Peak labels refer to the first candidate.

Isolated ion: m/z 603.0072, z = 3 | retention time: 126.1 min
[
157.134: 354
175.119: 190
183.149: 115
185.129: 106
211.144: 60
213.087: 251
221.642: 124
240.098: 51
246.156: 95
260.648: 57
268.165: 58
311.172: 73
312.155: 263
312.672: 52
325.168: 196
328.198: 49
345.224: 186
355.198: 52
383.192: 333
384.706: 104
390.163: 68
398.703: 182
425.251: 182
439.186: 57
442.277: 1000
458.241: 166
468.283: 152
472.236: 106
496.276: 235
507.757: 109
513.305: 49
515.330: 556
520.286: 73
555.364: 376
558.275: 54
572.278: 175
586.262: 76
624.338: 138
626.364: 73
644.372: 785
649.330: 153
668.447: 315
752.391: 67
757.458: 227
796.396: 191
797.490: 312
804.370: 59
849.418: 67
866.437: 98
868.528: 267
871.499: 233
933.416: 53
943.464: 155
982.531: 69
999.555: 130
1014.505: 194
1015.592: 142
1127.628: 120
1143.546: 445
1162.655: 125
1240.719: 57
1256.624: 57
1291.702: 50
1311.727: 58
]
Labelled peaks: 175.119 y1 +R; 246.156 y2 +A; 345.224 y3 +V; 515.330 y5 +GL; 644.372 y6 +E; 757.458 y7 +I; 871.499 y8 +N; 999.555 y9 +Q; 1311.727 y12 +ALQ; 185.129 b2 +AI; 496.276 b5 +PDV; 328.198 y3-NH3; 626.364 y6-H2O; 982.531 y9-NH3; 157.134 a2; 468.283 a5; 312.155 internal-PDV; 383.192 internal-PDVA; 624.338 internal-PDVALQ
Sequence: AIPDVALQQNIEGLVAR [99%]
Molecular formula: C79H135N23O25; Calculated mass: 1805.9999 Da; Error: -0.1 ppm; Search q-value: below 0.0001; Protein: FHA domain-containing protein (Bd0472, Q6MQJ4); Position in protein: 494-510; Species: Bdellovibrio bacteriovorus; Observed mass: 1806.000 Da; Residues whose order the peaks leave open: A1-I2, P3-V5, A6-Q8, G13-L14

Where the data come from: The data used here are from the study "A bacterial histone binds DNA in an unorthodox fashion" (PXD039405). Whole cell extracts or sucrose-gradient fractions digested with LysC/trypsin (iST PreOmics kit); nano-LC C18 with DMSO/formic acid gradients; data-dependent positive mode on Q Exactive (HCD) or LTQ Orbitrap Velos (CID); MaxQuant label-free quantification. The digest was prepared with trypsin. Ion dissociation was performed by HCD.